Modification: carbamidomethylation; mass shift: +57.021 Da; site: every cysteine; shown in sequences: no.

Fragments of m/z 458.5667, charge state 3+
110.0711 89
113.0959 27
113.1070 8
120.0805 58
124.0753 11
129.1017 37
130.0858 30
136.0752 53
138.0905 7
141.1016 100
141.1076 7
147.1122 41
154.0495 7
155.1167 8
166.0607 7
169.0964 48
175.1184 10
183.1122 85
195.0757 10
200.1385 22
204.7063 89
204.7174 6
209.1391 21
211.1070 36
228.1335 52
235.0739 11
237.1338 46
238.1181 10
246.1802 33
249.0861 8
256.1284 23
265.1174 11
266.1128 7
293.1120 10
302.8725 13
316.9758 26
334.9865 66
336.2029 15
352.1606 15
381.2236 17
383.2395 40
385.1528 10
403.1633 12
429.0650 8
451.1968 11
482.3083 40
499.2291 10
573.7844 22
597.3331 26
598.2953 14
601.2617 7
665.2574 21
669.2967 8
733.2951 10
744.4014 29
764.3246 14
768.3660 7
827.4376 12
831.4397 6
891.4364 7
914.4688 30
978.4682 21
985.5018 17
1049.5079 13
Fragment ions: 147.1122 is y1+ | 246.1802 is y2+ | 383.2395 is y3+ | 482.3083 is y4+ | 597.3331 is y5+ | 744.4014 is y6+ | 891.4364 is y7+ | 978.4682 is y8+ | 1049.5079 is y9+ | 573.7844 is y10++ | 228.1335 is b2+ | 129.1017 is y1-H2O+ | 130.0858 is y1-NH3+ | 827.4376 is y7-CH4SO+ | 914.4688 is y8-CH4SO+ | 985.5018 is y9-CH4SO+ | 211.1070 is b2-NH3+ | 200.1385 is a2+ | 238.1181 is internal PAS-H2O | 256.1284 is internal PAS | 336.2029 is internal VHV | 352.1606 is internal DVH | 403.1633 is internal PASM(ox) | 499.2291 is internal FDVH | 665.2574 is internal PASM(ox)FD | 110.0711 is imm H | 120.0805 is imm F
Candidate: INPASM(ox)FDVHVK, 95%
PTMs: oxidation on M6
Monoisotopic mass: 1372.6809 Da
Bond coverage: 10 of 11
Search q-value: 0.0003
Protein match: Glycogen phosphorylase, brain form (Pygb, Q8CI94)
Species: Mus musculus
Order taken from the database: I1-N2

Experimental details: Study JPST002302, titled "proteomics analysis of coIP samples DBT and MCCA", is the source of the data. The sample material stems from Mus musculus. Experimental condition: genotype: wild type; treatment: IgG control pull-down. Proteolysis: trypsin. MS/MS on Q Exactive, fragmentation by HCD.